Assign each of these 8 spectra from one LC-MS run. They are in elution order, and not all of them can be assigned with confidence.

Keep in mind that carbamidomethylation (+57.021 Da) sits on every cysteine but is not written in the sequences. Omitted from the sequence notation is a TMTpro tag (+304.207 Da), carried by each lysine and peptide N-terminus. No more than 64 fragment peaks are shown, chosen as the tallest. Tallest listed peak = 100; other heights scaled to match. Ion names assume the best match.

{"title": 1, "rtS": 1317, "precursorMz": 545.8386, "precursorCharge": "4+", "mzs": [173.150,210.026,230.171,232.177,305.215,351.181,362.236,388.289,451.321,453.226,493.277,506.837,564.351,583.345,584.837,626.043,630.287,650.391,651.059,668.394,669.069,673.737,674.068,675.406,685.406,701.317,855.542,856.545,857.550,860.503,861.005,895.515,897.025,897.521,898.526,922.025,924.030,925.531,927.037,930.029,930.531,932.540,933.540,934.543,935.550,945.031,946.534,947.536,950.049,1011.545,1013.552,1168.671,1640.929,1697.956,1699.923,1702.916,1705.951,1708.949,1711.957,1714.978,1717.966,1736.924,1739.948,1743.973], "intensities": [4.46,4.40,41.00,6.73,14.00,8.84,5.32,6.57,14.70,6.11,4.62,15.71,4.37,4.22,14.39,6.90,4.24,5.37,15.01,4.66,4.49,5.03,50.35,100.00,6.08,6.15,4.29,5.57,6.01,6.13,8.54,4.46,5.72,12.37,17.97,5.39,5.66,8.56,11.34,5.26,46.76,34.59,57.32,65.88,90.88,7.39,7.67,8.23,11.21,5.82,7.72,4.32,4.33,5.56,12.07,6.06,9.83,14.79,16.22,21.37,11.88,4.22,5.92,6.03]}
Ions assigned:
451.321 y1 +K
506.837 y3 2+ +EK
564.351 y4 2+ +D
362.236 b1 +G
493.277 b2 +M
1168.671 b5 +KQD
584.837 b5 2+
305.215 tag ion
Best hit: GMKQDEKK
Probability correct: 0.90
Intensity explained: 8% | Cleavages seen: 5 of 7

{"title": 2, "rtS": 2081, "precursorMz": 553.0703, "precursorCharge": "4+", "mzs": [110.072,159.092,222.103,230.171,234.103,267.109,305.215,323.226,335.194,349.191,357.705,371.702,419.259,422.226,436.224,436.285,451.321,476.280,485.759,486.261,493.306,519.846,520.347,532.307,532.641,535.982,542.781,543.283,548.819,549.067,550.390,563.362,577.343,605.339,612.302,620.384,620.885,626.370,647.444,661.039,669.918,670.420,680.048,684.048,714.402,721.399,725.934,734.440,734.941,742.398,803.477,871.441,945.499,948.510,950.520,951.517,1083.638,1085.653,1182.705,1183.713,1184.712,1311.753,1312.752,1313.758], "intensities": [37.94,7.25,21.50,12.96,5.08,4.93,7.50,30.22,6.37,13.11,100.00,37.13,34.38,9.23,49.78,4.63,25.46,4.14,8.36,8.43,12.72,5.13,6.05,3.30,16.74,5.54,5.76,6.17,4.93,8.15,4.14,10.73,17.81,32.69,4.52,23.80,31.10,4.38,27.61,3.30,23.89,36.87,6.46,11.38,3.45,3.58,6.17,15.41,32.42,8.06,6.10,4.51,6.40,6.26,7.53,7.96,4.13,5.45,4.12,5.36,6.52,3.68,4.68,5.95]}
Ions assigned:
451.321 y1 +K
742.398 y3 +MC
371.702 y3 2+
485.759 y5 2+ +DI
620.384 b5 2+
734.440 b7 2+ +DI
725.934 b7-NH3 2+
548.819 precursor-NH3 4+
305.215 tag ion
486.261 y5 2+ 13C
549.067 precursor-NH3 4+ 13C
620.885 b5 2+ 13C
Best hit: LKPEYDIMCK
Probability correct: 0.80

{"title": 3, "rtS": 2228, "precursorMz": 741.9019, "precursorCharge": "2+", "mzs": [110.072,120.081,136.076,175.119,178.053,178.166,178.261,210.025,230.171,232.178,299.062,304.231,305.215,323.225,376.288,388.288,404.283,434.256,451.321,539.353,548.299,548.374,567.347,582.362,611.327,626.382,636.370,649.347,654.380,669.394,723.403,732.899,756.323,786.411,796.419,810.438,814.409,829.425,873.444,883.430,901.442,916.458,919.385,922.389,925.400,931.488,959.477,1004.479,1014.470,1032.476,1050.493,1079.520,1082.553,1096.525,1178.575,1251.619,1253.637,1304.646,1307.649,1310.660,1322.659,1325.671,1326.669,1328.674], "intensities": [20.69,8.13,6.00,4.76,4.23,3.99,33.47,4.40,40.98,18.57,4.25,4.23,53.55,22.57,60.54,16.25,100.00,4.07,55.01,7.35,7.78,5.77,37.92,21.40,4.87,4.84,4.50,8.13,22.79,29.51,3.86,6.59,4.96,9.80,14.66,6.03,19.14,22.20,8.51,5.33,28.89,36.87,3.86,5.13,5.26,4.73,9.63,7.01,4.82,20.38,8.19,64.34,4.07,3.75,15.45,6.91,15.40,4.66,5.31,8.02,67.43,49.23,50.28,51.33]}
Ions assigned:
451.321 y1 +K
582.362 y2 +M
669.394 y3 +S
829.425 y4 +C
916.458 y5 +S
1079.520 y6 +Y
404.283 b1 +V
567.347 b2 +Y
654.380 b3 +S
814.409 b4 +C
901.442 b5 +S
1032.476 b6 +M
636.370 b3-H2O
883.430 b5-H2O
1014.470 b6-H2O
376.288 a1
539.353 a2
626.382 a3
786.411 a4
873.444 a5
732.899 precursor-H2O 2+
136.076 Imm-Y
305.215 tag ion
Best hit: VYSCSMK
Probability correct: 0.99
Intensity explained: 52% | Cleavages seen: 6 of 6

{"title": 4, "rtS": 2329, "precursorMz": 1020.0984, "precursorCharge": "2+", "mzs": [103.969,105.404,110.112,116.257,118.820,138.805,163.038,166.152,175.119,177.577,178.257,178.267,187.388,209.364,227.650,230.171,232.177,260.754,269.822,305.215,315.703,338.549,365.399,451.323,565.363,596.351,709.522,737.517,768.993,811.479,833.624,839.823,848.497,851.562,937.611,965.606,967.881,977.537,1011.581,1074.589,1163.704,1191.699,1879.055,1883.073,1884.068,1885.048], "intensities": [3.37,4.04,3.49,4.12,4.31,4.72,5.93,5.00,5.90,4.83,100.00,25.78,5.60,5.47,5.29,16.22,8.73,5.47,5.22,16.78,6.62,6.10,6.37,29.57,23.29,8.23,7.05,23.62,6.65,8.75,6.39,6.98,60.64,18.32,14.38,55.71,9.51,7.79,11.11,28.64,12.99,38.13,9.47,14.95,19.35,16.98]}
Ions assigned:
451.323 y1 +K
565.363 y2 +N
848.497 y4 +PW
977.537 y5 +E
1074.589 y6 +P
737.517 b1 +K
851.562 b2 +N
965.606 b3 +N
1191.699 b5 +PE
596.351 b5 2+
709.522 a1
937.611 a3
1163.704 a5
1011.581 precursor-NH3 2+
305.215 tag ion
Best hit: KNNPEPWNK
Probability correct: 0.99
Intensity explained: 51% | Cleavages seen: 7 of 8

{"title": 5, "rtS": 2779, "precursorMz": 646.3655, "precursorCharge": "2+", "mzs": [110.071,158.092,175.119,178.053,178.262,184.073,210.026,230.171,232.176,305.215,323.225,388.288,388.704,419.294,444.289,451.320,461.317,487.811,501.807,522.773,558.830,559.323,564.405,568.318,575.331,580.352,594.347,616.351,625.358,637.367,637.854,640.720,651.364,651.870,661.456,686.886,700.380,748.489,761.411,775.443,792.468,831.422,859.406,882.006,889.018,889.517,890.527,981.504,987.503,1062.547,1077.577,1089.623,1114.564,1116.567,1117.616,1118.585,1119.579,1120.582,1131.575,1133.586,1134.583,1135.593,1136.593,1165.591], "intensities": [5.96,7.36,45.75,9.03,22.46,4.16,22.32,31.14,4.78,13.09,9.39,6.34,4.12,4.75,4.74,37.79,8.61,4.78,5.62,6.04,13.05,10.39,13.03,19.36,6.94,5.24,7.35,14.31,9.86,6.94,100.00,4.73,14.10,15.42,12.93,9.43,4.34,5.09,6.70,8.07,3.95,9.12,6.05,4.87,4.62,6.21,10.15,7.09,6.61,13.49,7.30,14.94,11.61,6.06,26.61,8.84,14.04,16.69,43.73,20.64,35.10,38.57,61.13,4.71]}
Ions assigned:
175.119 y1 +R
700.380 y5
831.422 y6 +M
461.317 b1 +R
1117.616 b6
158.092 y1-NH3
575.331 b2-NH3
761.411 b3-NH3
1089.623 a6
637.367 precursor-H2O 2+
637.854 precursor-NH3 2+
305.215 tag ion
Best hit: RMWPLER
Probability correct: 0.90
Intensity explained: 27% | Cleavages seen: 3 of 6

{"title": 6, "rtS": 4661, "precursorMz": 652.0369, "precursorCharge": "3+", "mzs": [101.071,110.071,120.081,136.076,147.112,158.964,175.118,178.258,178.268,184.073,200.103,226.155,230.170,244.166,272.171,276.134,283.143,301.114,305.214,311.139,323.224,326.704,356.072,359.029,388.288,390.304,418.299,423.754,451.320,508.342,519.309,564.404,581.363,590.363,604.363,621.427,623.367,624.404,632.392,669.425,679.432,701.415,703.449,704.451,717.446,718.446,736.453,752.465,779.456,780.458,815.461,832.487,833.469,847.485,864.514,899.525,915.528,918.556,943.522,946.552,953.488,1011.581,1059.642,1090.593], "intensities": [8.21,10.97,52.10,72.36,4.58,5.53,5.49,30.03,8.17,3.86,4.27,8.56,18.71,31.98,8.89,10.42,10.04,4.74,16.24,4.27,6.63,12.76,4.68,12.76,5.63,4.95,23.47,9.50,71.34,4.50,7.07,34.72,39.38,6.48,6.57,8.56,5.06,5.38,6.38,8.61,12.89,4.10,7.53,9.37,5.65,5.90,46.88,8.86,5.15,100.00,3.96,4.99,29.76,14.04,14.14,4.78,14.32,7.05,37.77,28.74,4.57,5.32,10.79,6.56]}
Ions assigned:
451.320 y1 +K
564.404 y2 +L
679.432 y3 +D
736.453 y4 +G
864.514 y5 +Q
1011.581 y6 +F
418.299 b1 +L
581.363 b2 +Y
780.458 b4 +AQ
943.522 b5 +Y
1090.593 b6 +F
718.446 y4-H2O
847.485 y5-NH3
423.754 y5-H2O 2+
390.304 a1
624.404 a3
752.465 a4
915.528 a5
200.103 internal AQ
276.134 internal FQ
283.143 internal YF-CO
301.114 internal QGD
311.139 internal YF
101.071 Imm-Q
120.081 Imm-F
136.076 Imm-Y
305.214 tag ion
Best hit: LYAQYFQGDLK
Probability correct: 0.99
Intensity explained: 64% | Cleavages seen: 9 of 10

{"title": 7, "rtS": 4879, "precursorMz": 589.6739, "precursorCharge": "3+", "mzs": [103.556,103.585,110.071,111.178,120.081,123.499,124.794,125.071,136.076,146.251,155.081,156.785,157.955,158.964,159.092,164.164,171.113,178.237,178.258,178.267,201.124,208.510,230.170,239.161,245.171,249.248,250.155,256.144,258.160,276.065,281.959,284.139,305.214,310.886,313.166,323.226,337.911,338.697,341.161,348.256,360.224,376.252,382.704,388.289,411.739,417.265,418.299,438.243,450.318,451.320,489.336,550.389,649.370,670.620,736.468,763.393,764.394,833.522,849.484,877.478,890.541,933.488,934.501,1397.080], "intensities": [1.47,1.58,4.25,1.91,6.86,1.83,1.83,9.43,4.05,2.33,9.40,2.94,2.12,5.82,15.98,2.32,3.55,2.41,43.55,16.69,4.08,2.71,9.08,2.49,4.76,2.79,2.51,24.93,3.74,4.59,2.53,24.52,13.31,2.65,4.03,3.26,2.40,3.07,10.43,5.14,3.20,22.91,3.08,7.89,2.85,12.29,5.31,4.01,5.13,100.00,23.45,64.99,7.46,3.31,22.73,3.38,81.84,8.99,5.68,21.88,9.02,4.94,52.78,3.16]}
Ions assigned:
451.320 y1 +K
550.389 y2 +V
736.468 y3 +W
833.522 y4 +P
417.265 y4 2+
890.541 y5 +G
376.252 b1 +A
489.336 b2 +L
649.370 b3 +C
764.394 b4 +D
877.478 b5 +L
934.501 b6 +G
360.224 y3-NH3 2+
348.256 a1
849.484 a5
155.081 internal GP
171.113 internal LG
256.144 internal PW-CO
276.065 internal CD
284.139 internal PW
341.161 internal GPW
159.092 Imm-W
305.214 tag ion
Best hit: ALCDLGPWVK
Probability correct: 0.90
Intensity explained: 73% | Cleavages seen: 9 of 9

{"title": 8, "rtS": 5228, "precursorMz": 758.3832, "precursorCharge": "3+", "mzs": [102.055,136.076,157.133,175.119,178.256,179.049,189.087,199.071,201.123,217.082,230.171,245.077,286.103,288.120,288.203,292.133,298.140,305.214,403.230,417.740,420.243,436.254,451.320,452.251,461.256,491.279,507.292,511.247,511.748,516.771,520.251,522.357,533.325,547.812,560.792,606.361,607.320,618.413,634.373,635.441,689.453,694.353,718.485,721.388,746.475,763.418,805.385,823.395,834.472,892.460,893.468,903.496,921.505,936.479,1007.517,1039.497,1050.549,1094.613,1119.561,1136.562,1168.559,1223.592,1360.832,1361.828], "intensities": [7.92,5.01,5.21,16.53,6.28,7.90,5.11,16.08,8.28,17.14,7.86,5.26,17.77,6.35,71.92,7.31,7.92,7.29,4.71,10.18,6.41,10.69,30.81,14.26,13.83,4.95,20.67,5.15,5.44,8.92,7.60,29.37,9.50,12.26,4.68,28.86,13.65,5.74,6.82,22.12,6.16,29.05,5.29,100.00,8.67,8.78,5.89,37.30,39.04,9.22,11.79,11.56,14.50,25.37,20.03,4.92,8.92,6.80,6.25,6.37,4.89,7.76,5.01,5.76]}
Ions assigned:
175.119 y1 +R
288.203 y2 +I
403.230 y3 +D
607.320 y5 +GF
694.353 y6 +S
823.395 y7 +E
936.479 y8 +I
1007.517 y9 +A
1136.562 y10 +E
1223.592 y11 +S
436.254 b1 +M
507.292 b2 +A
606.361 b3 +V
721.388 b4 +D
834.472 b5 +I
921.505 b6 +S
1050.549 b7 +E
805.385 y7-H2O
903.496 b6-H2O
1119.561 b8-H2O
189.087 internal SE-CO
199.071 internal SE-H2O
201.123 internal IS
217.082 internal SE
288.120 internal SEA
102.055 Imm-E
305.214 tag ion
Best hit: MAVDISESEAIESGFDIR
Probability correct: 0.99
Intensity explained: 61% | Cleavages seen: 16 of 17

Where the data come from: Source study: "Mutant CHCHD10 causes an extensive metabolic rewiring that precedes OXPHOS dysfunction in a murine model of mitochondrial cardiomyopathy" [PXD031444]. The origin of the sample is Mus musculus. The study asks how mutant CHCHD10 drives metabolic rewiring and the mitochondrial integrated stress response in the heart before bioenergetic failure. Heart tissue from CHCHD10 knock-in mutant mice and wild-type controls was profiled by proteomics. Heart tissue was minced, homogenized and lysed in 9 M urea, 50 mM Tris pH 8 with phosphatase and protease inhibitors. LC-MS/MS was run on an Orbitrap Fusion Lumos. Experimental condition: material: heart. Digestion enzyme: trypsin. Fragmentation: HCD; instrument: Orbitrap Fusion Lumos.